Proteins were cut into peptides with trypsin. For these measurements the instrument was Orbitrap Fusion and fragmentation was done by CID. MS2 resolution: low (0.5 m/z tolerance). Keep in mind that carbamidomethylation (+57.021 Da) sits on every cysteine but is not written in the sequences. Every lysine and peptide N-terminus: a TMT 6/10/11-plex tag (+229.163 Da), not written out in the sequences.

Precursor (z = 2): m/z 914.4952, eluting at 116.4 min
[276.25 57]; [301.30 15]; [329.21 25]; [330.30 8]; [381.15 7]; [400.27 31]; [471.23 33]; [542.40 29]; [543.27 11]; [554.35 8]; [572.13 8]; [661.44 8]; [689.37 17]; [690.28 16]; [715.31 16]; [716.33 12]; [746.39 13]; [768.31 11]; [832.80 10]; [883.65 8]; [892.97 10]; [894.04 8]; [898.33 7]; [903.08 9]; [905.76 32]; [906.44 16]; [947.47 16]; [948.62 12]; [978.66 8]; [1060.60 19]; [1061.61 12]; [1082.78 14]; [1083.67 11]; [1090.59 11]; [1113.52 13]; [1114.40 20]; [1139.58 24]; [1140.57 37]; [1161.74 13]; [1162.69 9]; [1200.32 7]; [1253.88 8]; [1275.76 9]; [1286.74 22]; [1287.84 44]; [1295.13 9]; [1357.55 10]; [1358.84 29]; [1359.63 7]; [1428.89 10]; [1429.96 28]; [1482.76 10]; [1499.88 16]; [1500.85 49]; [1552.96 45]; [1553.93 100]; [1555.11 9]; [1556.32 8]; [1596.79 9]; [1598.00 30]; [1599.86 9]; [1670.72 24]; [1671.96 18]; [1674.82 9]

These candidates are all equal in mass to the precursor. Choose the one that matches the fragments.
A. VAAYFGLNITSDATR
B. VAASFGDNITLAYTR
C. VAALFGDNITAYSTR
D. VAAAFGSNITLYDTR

D, peptide VAAAFGSNITLYDTR.

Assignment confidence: near certain, 99%
Labelled peaks: [(276.25, "y2+"), (301.30, "a1+"), (329.21, "b1+"), (400.27, "b2+"), (471.23, "b3+"), (542.40, "b4+"), (543.27, "b4+ isotope"), (554.35, "y4+"), (661.44, "a5+"), (689.37, "b5+"), (746.39, "b6+"), (768.31, "y6+"), (905.76, "precursor-H2O++"), (947.47, "b8+"), (948.62, "b8+ isotope"), (1060.60, "b9+"), (1061.61, "b9+ isotope"), (1082.78, "y9+"), (1083.67, "y9+ isotope"), (1139.58, "y10+"), (1161.74, "b10+"), (1162.69, "b10+ isotope"), (1286.74, "y11+"), (1357.55, "y12+"), (1428.89, "y13+"), (1482.76, "y14-NH3+"), (1499.88, "y14+"), (1552.96, "b13+")]